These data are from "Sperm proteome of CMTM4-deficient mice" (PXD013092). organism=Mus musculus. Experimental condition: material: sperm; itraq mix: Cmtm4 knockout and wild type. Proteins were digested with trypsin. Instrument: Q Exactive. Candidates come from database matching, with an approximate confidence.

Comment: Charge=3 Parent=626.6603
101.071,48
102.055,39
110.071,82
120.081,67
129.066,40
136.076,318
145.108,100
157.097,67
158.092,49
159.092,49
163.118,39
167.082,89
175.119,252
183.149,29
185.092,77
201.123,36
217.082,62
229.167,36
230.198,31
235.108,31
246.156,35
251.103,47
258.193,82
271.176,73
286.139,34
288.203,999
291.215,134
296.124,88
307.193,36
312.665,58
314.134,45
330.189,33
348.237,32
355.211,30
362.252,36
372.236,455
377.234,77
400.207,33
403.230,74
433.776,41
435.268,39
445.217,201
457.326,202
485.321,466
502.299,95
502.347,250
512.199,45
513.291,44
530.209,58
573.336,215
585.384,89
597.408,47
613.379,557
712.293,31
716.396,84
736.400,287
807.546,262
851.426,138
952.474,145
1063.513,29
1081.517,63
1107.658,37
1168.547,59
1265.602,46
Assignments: 175.119: y(1) +R, 288.203: y(2) +I, 403.230: y(3) +D, 502.299: y(4) +V, 573.336: y(5) +A, 736.400: y(6) +Y, 851.426: y(7) +D, 952.474: y(8) +T, 1081.517: y(9) +E, 1168.547: y(10) +S, 1265.602: y(11) +P, 258.193: b(1) +[+144.1021]-L, 372.236: b(2) +N, 485.321: b(3) +I, 613.379: b(4) +Q, 158.092: y(1)-NH3, 271.176: y(2)-NH3, 1063.513: y(9)-H2O, 355.211: b(2)-NH3, 230.198: a(1), 457.326: a(3), 585.384: a(4), 157.097: int(PS-CO), 167.082: int(PS-H2O), 185.092: int(PS), 217.082: int(SE), 235.108: int(YA), 286.139: int(AVD), 296.124: int(PSE-H2O), 314.134: int(PSE), 530.209: int(PSETD), 101.071: imm Q, 102.055: imm E, 136.076: imm Y, 145.108: intact tag
Match: [+144.1021]-LNIQPSETDYAVDIR (0.99)
Mods: an iTRAQ 4-plex tag on the N-terminus; Elemental formula: C79[13C]3H132N21[15N]O28; Mass error: -3.3 ppm; Bond coverage: 14 of 14; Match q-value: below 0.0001; Source protein: UDP-glucose:glycoprotein glucosyltransferase 1 (Uggt1, Q6P5E4); Residues: 440-454